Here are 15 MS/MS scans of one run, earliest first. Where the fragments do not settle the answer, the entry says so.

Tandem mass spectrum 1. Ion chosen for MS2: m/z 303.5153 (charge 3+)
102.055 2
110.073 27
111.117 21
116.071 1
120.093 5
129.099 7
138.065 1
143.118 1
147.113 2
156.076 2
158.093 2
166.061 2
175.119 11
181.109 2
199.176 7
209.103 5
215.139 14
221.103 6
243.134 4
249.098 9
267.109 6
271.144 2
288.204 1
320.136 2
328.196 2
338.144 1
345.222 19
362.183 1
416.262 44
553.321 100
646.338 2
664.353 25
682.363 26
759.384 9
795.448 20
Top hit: ILEHAGIR - very strong, 99%
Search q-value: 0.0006
Cleavage: one end was not made by the enzyme
Ions assigned: 553.321 = y5, 416.262 = y4, 110.073 = imm(H), 682.363 = y6, 664.353 = y6-H2O, 795.448 = y7, 345.222 = y3, 215.139 = LE-CO internal, 175.119 = y1, 249.098 = EH-H2O internal, 267.109 = EH internal, 209.103 = HA internal, 243.134 = LE internal, 181.109 = HA-CO internal, 158.093 = y1-NH3, 102.055 = imm(E), 320.136 = EHA-H2O internal, 328.196 = y3-NH3, 338.144 = EHA internal, 288.204 = y2

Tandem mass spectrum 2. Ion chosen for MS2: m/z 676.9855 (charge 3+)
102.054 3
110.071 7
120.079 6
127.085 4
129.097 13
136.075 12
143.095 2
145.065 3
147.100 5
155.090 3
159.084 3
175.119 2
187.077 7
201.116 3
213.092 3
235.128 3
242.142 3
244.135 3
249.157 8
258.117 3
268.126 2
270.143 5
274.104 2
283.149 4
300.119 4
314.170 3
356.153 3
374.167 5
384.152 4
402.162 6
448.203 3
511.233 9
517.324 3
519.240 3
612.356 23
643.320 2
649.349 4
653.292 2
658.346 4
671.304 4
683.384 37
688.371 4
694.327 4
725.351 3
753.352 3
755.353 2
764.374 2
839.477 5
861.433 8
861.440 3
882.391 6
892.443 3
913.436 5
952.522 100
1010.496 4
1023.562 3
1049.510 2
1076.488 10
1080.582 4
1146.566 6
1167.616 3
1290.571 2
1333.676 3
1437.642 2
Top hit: YFHAPHEPTSPDSLAGSSK via the M+1 peak - strong, 90%
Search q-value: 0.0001
Ions assigned: 136.075 = imm(Y), 861.433 = y9, 110.071 = imm(H), 882.391 = b7, 120.079 = imm(F), 1146.566 = y12, 283.149 = a2, 649.349 = y7, 448.203 = b3, 102.054 = imm(E), 725.351 = a6, 753.352 = b6, 519.240 = b4, 755.353 = y15++, 1049.510 = y11, 764.374 = y8

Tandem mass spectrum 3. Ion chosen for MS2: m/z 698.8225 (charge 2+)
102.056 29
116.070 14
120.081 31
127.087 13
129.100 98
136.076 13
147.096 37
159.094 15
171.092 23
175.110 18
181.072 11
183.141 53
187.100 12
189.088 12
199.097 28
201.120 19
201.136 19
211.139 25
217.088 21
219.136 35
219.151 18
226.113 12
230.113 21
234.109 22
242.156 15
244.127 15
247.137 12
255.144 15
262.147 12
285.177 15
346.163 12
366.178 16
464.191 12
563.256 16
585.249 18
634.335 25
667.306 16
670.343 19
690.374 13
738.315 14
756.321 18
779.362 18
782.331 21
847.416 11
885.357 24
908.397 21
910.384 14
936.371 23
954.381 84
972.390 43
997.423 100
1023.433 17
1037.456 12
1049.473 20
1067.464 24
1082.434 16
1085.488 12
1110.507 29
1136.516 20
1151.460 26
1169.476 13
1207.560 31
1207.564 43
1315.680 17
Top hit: STPLSQDEFESR via the M+1 peak - very strong, 99%
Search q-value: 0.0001
Ions assigned: 997.423 = y8, 1207.560 = y10, 120.081 = imm(F), 102.056 = imm(E), 1110.507 = y9, 782.331 = y6, 667.306 = y5, 910.384 = y7, 189.088 = b2

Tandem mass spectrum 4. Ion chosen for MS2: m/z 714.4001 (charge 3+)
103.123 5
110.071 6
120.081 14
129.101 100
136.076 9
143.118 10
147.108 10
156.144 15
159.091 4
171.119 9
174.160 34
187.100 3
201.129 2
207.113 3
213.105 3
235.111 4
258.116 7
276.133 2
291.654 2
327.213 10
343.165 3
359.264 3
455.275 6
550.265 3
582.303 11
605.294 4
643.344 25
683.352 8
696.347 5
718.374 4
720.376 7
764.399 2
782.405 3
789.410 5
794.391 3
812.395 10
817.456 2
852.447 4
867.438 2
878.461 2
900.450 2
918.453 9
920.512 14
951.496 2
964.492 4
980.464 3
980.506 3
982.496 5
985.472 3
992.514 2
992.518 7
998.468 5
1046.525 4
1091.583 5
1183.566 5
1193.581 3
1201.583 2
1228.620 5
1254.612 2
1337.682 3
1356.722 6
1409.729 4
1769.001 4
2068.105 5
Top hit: AGELLKEHNVKPDILFTSK via the M+2 peak - moderate, 75%
Ions assigned: 129.101 = y1-H2O, 120.081 = imm(F), 920.512 = y8, 110.071 = imm(H), 2068.105 = y18, 1091.583 = b10, 1769.001 = y15, 764.399 = y13++, 992.514 = b9, 878.461 = b8

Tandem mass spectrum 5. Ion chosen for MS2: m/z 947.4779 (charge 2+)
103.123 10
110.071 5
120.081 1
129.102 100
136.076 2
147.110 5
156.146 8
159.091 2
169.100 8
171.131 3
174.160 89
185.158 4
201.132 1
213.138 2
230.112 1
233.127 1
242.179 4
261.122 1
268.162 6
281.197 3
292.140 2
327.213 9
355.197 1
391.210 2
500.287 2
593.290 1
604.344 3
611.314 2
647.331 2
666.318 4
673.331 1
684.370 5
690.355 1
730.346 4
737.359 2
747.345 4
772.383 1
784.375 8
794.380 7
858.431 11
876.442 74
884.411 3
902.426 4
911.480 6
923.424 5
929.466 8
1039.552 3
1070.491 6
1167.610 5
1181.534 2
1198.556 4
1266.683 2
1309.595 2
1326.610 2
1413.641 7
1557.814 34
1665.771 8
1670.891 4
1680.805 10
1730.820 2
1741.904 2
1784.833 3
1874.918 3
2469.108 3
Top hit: IVPAVSQQFEGAGNSNFK via the M+1 peak - strong, 90%
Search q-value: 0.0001
Ions assigned: 129.102 = y1-H2O, 1680.805 = y16, 1413.641 = y13, 794.380 = y8, 1070.491 = y10, 923.424 = y9, 666.318 = y6, 1198.556 = y11, 1181.534 = y11-NH3, 737.359 = y7, 1326.610 = y12, 120.081 = imm(F)

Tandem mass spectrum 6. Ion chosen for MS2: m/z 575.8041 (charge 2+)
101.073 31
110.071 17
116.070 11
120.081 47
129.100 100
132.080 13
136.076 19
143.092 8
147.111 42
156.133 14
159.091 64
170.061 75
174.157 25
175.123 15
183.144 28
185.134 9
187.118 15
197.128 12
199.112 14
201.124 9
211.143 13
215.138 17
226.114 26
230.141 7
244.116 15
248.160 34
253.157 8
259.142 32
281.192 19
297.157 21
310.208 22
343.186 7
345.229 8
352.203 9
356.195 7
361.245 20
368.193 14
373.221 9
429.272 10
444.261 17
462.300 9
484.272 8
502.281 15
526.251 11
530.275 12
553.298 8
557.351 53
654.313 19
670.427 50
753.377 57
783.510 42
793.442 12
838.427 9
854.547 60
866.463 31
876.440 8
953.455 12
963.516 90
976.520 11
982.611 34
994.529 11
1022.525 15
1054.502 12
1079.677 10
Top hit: WPIVQDTYK via the M+1 peak - very strong, 99%
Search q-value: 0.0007
Ions assigned: 963.516 = y8, 159.091 = imm(W), 753.377 = y6, 147.111 = y1, 866.463 = y7, 136.076 = imm(Y), 654.313 = y5, 526.251 = y4, 553.298 = PIVQD internal

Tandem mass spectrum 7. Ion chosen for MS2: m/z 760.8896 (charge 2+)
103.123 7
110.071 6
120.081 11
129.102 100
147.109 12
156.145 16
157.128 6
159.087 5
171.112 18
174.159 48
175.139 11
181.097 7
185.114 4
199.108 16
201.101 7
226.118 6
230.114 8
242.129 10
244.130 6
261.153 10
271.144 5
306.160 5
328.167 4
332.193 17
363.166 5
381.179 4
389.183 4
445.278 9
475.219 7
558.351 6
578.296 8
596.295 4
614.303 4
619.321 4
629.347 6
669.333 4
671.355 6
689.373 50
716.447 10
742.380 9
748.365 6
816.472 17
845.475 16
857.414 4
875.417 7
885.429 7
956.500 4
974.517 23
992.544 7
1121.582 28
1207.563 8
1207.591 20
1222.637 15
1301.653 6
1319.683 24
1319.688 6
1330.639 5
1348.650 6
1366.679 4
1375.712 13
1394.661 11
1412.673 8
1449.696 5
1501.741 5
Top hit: EAPTFEESALIANK via the M+1 peak - very strong, 99%
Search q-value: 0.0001
Ions assigned: 129.102 = y1-H2O, 1121.582 = y10, 1319.683 = y12, 974.517 = y9, 332.193 = y3, 845.475 = y8, 1222.637 = y11, 120.081 = imm(F), 261.153 = y2, 445.278 = y4, 475.219 = PTFE internal, 244.130 = y2-NH3, 381.179 = b4-H2O, 956.500 = y9-H2O

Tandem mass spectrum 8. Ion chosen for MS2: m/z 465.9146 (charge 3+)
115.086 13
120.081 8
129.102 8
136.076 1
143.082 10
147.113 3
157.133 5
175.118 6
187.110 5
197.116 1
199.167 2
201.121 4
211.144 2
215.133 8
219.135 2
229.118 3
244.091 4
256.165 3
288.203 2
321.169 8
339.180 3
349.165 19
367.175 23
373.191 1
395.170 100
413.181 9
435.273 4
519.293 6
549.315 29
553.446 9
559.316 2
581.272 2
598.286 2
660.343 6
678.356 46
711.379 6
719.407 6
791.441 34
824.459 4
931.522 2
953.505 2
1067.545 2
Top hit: LDVNEILQHADK via the M+1 peak - strong, 90%
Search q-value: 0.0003
Ions assigned: 129.102 = y1-H2O, 711.379 = y6, 201.121 = a2, 824.459 = y7, 229.118 = b2, 147.113 = y1, 598.286 = y5, 953.505 = y8, 1067.545 = y9, 581.272 = y5-NH3

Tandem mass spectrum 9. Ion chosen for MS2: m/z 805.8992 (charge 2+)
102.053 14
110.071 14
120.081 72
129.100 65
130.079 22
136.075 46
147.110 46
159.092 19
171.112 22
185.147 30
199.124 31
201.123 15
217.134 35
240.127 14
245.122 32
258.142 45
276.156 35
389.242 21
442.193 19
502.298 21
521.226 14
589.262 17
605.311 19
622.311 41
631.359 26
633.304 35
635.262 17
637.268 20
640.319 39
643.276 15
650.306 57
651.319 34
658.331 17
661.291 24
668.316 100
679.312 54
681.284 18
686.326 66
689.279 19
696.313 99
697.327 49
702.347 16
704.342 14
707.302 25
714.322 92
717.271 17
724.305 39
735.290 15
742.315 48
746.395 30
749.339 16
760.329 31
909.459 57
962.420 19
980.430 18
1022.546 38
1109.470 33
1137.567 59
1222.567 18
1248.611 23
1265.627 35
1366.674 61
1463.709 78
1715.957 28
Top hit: FPTQDLYDELIEK - very strong, 99%
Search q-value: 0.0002
Cleavage: one end was not made by the enzyme
Ions assigned: 1463.709 = y12, 120.081 = imm(F), 1366.674 = y11, 1137.567 = y9, 909.459 = y7, 136.075 = imm(Y), 258.142 = y2-H2O, 1022.546 = y8, 276.156 = y2, 217.134 = a2, 1265.627 = y10, 1109.470 = b9, 746.395 = y6, 631.359 = y5, 1248.611 = y10-NH3, 389.242 = y3, 442.193 = PTQD internal, 962.420 = b8-H2O, 980.430 = b8, 1222.567 = b10, 589.262 = b5, 702.347 = b6, 521.226 = LYDE internal

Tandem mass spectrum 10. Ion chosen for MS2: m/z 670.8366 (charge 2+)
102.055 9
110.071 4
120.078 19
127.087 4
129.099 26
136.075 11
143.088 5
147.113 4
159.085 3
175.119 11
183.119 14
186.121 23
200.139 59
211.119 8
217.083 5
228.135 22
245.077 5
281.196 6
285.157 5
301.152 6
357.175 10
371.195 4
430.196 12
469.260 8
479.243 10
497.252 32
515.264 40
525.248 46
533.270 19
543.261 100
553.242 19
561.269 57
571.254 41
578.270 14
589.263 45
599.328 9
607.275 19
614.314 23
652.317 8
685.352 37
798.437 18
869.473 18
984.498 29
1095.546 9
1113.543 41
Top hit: NLEDAIAALEN(-nh3)GK - moderate, 75%
Ions assigned: 200.139 = a2, 1113.543 = y11, 685.352 = y7, 984.498 = y10, 614.314 = y6, 228.135 = b2, 869.473 = y9, 798.437 = y8, 430.196 = y4, 357.175 = b3, 102.055 = imm(E), 301.152 = y3, 371.195 = DAIA internal, 147.113 = y1

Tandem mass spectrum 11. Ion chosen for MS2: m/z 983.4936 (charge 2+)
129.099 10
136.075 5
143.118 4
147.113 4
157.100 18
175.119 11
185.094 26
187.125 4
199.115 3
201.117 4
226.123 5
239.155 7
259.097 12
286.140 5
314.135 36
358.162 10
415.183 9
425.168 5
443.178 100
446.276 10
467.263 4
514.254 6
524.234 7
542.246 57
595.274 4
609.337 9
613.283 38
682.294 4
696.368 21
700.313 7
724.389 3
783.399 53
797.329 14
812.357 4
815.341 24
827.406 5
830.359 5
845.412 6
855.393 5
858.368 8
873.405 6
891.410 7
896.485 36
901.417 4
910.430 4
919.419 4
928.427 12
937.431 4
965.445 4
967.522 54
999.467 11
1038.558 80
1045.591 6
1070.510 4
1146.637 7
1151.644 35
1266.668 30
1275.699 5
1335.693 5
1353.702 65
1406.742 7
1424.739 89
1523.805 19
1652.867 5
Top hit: (+26)-SAEEVASDIAALSSYGTIR - strong, 85%
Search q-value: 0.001
Ions assigned: 443.178 = b4, 1424.739 = y14, 1038.558 = y10, 1353.702 = y13, 542.246 = b5, 967.522 = y9, 783.399 = y7, 613.283 = b6, 896.485 = y8, 314.135 = b3, 1151.644 = y11, 1266.668 = y12, 185.094 = b2, 815.341 = b8, 696.368 = y6, 1523.805 = y15, 157.100 = a2, 797.329 = b8-H2O, 928.427 = b9, 175.119 = y1, 999.467 = b10, 446.276 = y4, 358.162 = EEV internal, 415.183 = a4, 609.337 = y5, 524.234 = b5-H2O, 700.313 = b7, 514.254 = a5, 425.168 = b4-H2O, 1335.693 = y13-H2O, 136.075 = imm(Y), 286.140 = a3, 595.274 = b6-H2O, 1070.510 = b11

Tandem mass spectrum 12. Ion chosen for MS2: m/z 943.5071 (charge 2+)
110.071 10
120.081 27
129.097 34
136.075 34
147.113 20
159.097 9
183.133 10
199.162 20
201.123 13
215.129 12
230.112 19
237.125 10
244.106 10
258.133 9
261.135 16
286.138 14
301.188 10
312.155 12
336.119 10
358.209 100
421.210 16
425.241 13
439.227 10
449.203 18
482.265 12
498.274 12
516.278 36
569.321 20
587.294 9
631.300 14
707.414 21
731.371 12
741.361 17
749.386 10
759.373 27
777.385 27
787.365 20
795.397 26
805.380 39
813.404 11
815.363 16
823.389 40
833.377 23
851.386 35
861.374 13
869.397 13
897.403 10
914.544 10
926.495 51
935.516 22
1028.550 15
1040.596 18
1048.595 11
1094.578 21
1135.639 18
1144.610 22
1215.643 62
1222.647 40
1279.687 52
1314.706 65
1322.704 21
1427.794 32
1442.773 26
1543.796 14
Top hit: IDITYGSSLDIFGGSLVK via the M+1 peak - very strong, 99%
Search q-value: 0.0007
Ions assigned: 1279.687 = y13, 1222.647 = y12, 136.075 = imm(Y), 120.081 = imm(F), 1442.773 = y14, 935.516 = y9, 707.414 = y7, 147.113 = y1, 1135.639 = y11, 1543.796 = y15, 425.241 = b4-H2O, 201.123 = a2, 1048.595 = y10

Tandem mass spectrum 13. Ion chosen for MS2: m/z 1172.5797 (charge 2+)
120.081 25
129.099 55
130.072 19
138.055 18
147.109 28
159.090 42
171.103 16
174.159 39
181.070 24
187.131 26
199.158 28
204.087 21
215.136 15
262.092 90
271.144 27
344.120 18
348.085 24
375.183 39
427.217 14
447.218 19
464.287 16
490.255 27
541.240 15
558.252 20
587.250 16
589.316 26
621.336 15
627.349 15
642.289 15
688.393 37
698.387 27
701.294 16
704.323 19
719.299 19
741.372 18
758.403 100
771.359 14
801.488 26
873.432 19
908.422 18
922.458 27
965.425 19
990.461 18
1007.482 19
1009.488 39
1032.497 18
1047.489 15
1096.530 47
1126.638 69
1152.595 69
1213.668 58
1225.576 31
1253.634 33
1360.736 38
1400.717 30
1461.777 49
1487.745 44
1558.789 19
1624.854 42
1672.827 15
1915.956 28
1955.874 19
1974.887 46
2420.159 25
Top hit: TINNDLNASFTPDEIAYGFLK via the M+1 peak - very strong, 99%
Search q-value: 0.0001
Ions assigned: 1152.595 = y10, 1487.745 = y13, 1253.634 = y11, 1400.717 = y12, 698.387 = y6, 120.081 = imm(F), 558.252 = b5, 1558.789 = y14, 464.287 = y4, 1672.827 = y15, 627.349 = y5, 215.136 = b2

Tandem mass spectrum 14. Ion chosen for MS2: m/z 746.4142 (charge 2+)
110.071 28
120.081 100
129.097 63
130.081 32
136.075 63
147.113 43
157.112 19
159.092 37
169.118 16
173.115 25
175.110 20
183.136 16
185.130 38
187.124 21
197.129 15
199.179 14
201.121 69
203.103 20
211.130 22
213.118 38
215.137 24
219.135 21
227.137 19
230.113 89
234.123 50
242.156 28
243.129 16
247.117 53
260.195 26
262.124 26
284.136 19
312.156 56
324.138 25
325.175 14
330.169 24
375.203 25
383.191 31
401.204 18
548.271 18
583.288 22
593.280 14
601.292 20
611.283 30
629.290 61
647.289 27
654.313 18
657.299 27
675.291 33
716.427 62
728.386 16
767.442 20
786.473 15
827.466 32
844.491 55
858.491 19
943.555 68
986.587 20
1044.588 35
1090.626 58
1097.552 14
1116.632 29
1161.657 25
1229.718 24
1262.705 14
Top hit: DLTAFVQGAQSLIK via the M+1 peak - very strong, 99%
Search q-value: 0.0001
Ions assigned: 120.081 = imm(F), 201.121 = a2, 943.555 = y9, 716.427 = y7, 1090.626 = y10, 312.156 = b3-H2O, 844.491 = y8, 147.113 = y1, 827.466 = y8-NH3, 383.191 = b4-H2O, 260.195 = y2, 1161.657 = y11, 375.203 = FVQ internal, 330.169 = b3, 548.271 = b5, 401.204 = b4, 1262.705 = y12

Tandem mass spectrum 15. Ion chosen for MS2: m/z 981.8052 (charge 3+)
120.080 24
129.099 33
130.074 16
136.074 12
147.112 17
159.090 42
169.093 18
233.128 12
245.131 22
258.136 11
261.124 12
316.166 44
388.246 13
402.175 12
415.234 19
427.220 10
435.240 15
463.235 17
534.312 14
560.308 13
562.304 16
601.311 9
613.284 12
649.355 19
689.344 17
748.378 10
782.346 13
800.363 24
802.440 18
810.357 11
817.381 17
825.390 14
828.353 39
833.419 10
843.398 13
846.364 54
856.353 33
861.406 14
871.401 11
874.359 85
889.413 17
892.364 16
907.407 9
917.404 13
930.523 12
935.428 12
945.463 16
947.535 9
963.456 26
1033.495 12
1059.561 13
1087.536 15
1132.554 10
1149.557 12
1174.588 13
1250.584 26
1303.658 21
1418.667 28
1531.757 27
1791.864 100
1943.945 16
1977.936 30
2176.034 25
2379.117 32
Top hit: FPAFVWQSWPYLDEDEKLEGDLQK via the M+3 peak - very strong, 98%
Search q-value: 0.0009
Ions assigned: 1791.864 = y15, 316.166 = b3, 159.090 = imm(W), 2379.117 = y19, 1977.936 = y16, 1418.667 = y12, 1531.757 = y13, 963.456 = b8, 2176.034 = y18-NH3, 120.080 = imm(F), 245.131 = b2, 1303.658 = y11, 415.234 = PAFV internal, 802.440 = y7, 463.235 = b4, 689.344 = y6, 147.112 = y1, 945.463 = b8-H2O, 562.304 = b5, 435.240 = a4, 534.312 = a5, 1059.561 = y9, 1174.588 = y10, 560.308 = y5, 1149.557 = b9, 136.074 = imm(Y), 930.523 = y8, 402.175 = WQS internal, 261.124 = PY internal, 233.128 = PY-CO internal, 748.378 = b6, 601.311 = PAFVW internal

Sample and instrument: Enzyme used for proteolysis: trypsin.